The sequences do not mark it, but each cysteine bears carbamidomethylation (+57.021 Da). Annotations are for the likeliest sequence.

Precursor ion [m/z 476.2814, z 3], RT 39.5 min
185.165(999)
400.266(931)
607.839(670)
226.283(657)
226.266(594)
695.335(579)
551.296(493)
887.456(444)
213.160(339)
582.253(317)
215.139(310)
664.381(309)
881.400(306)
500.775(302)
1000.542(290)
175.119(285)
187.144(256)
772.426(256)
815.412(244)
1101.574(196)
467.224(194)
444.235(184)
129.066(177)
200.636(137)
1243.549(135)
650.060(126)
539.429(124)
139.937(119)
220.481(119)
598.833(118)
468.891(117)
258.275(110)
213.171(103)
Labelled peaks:
* 175.119 = y1 +R
* 400.266 = y3 +PK
* 200.636 = y3++
* 772.426 = y6 +EKD
* 887.456 = y7 +D
* 444.235 = y7++
* 1000.542 = y8 +L
* 500.775 = y8++
* 1101.574 = y9 +T
* 551.296 = y9++
* 607.839 = y10++ +L
* 664.381 = y11++ +L
* 213.160 = b2 +VL
* 598.833 = y10-H2O++
* 185.165 = a2
* 187.144 = internal LT-CO
* 215.139 = internal LT
Interpretation: VLLTLDEKDPKR
Match probability: 0.99
Modifications: none; Calculated monoisotopic mass: 1425.8191 Da; Precursor mass error: +2.3 ppm; Share of listed intensity explained: 62%; Bonds covered: 8 of 11; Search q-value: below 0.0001; Observed mass: 1425.822 Da; Order not shown by the fragments: E7-D9, P10-K11

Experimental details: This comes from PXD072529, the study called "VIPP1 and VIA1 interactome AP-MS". The study covers Synechocystis sp. PCC 6803 and Chlamydomonas reinhardtii. Sample conditions: extract: co-immunoprecipitation eluate, in-gel trypsin digest. Digestion was done with trypsin. The method of fragmentation was HCD.